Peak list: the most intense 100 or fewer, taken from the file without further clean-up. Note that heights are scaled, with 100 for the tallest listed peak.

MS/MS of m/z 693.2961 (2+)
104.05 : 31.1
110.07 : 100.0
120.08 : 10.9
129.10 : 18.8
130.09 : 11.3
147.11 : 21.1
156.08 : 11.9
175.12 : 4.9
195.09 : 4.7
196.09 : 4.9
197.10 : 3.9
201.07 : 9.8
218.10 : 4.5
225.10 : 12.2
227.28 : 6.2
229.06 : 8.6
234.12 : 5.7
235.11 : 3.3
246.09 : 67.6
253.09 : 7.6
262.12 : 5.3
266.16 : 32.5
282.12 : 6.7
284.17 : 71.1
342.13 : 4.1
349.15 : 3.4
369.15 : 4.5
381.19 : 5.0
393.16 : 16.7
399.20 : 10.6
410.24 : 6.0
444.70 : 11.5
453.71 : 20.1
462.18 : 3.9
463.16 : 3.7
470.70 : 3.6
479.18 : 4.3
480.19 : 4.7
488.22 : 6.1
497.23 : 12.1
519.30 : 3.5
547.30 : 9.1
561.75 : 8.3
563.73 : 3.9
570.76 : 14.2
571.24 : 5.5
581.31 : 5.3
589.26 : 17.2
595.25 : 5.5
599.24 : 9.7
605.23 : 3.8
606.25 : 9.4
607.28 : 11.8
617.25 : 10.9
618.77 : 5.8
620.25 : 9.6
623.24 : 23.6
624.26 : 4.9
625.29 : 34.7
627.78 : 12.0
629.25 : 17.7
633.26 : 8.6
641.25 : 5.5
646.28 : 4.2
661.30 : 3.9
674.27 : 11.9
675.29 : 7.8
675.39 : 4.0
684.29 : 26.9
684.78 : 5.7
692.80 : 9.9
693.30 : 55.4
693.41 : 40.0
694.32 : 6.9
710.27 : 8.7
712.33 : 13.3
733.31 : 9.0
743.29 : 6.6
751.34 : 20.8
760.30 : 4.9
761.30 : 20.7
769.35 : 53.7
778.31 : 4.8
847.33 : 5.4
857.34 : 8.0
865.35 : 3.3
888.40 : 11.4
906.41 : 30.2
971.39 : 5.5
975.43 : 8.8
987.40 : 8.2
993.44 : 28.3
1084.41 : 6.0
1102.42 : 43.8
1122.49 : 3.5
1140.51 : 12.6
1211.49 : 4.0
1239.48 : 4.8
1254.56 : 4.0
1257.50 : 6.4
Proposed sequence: MNFSHGSPEDHK
Estimated confidence: fairly high, 90%
Molecular formula: C58H84N18O20S; Calculated monoisotopic mass: 1384.5830 Da; Precursor mass error: -3.9 ppm; Matched intensity: 79%; Bond coverage: 10 of 11; Order not fixed by the main ion series: P8-E9
Assigned peaks: 104.05: Imm-M, 110.07: Imm-H, 120.08: Imm-F, 129.10: y1-H2O, 130.09: y1-NH3, 147.11: y1, 195.09: internal HG, 197.10: internal SH-CO, 218.10: a2, 225.10: internal SH, 229.06: b2-NH3, 234.12: internal NF-CO, 235.11: internal FS, 246.09: b2, 253.09: internal DH, 262.12: internal NF, 266.16: y2-H2O, 282.12: internal SHG, 284.17: y2, 342.13: internal PED, 349.15: internal NFS, 369.15: internal SHGS, 381.19: y3-H2O, 393.16: b3, 399.20: y3, 444.70: y8-H2O^2, 453.71: y8^2, 462.18: b4-H2O, 463.16: b4-NH3, 480.19: b4, 488.22: y9-H2O^2, 497.23: y9^2, 561.75: y10-H2O^2, 570.76: y10^2, 589.26: a5, 599.24: b5-H2O, 607.28: y5-H2O, 617.25: b5, 618.77: y11-H2O^2, 620.25: b11^2, 625.29: y5, 627.78: y11^2, 646.28: a6, 674.27: b6, 684.29: parent-H2O^2, 684.78: parent-NH3^2, 693.30: parent^2, 712.33: y6, 743.29: b7-H2O, 751.34: y7-H2O, 761.30: b7, 769.35: y7, 888.40: y8-H2O, 906.41: y8, 975.43: y9-H2O, 987.40: b9, 993.44: y9, 1084.41: b10-H2O, 1102.42: b10, 1122.49: y10-H2O, 1140.51: y10, 1211.49: a11, 1239.48: b11, 1254.56: y11

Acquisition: Cleavage enzyme: trypsin. How were the ions fragmented? By HCD.